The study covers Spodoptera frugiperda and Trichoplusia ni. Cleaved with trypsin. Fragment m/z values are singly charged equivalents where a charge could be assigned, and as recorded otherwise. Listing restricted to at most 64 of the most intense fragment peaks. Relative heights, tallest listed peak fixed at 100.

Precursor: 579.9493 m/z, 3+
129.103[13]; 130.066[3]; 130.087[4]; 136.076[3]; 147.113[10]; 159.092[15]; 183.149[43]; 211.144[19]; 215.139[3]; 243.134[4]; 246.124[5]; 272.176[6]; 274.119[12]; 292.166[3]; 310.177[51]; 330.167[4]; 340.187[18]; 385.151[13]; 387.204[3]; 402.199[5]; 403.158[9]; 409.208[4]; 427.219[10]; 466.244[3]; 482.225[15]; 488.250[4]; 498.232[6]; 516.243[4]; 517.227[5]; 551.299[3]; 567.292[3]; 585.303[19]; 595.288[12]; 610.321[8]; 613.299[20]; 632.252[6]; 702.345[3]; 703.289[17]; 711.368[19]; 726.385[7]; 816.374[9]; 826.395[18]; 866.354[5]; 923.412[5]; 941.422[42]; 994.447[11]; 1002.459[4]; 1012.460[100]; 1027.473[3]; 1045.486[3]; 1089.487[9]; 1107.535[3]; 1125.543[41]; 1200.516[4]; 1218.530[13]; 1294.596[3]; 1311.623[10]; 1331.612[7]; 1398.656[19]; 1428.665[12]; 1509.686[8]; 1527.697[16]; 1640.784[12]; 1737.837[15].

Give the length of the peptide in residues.
The peptide has 15 residues.

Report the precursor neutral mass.
The expression (m/z − 1.00728) × 3 evaluates to 1736.826 Da.

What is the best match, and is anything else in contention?
PLESWIADDTKGDYK
Match confidence: 0.99

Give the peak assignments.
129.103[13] y1-H2O+; 130.066[3] unassigned; 130.087[4] y1-NH3+; 136.076[3] immonium Y; 147.113[10] y1+; 159.092[15] immonium W; 183.149[43] a2+; 211.144[19] b2+; 215.139[3] LE-CO internal; 243.134[4] LE internal; 246.124[5] SW-CO internal; 272.176[6] unassigned; 274.119[12] SW internal; 292.166[3] y2-H2O+; 310.177[51] y2+; 330.167[4] LES internal; 340.187[18] b3+; 385.151[13] unassigned; 387.204[3] SWI internal; 402.199[5] DTKG internal; 403.158[9] unassigned; 409.208[4] b4-H2O+; 427.219[10] b4+; 466.244[3] unassigned; 482.225[15] y4+; 488.250[4] unassigned; 498.232[6] unassigned; 516.243[4] LESW internal; 517.227[5] unassigned; 551.299[3] unassigned; 567.292[3] unassigned; 585.303[19] a5+; 595.288[12] b5-H2O+; 610.321[8] y5+; 613.299[20] b5+; 632.252[6] unassigned; 702.345[3] unassigned; 703.289[17] unassigned; 711.368[19] y6+; 726.385[7] b6+; 816.374[9] unassigned; 826.395[18] y7+; 866.354[5] unassigned; 923.412[5] y8-H2O+; 941.422[42] y8+; 994.447[11] y9-H2O+; 1002.459[4] unassigned; 1012.460[100] y9+; 1027.473[3] b9+; 1045.486[3] unassigned; 1089.487[9] unassigned; 1107.535[3] y10-H2O+; 1125.543[41] y10+; 1200.516[4] unassigned; 1218.530[13] unassigned; 1294.596[3] y11-NH3+; 1311.623[10] y11+; 1331.612[7] unassigned; 1398.656[19] y12+; 1428.665[12] b13+; 1509.686[8] y13-H2O+; 1527.697[16] y13+; 1640.784[12] y14+; 1737.837[15] precursor+.

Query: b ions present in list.
b2, b3, b4, b5, b6, b9 and b13.

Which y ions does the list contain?
y1, y2, y4, y5, y6, y7, y8, y9, y10, y11, y12, y13 and y14.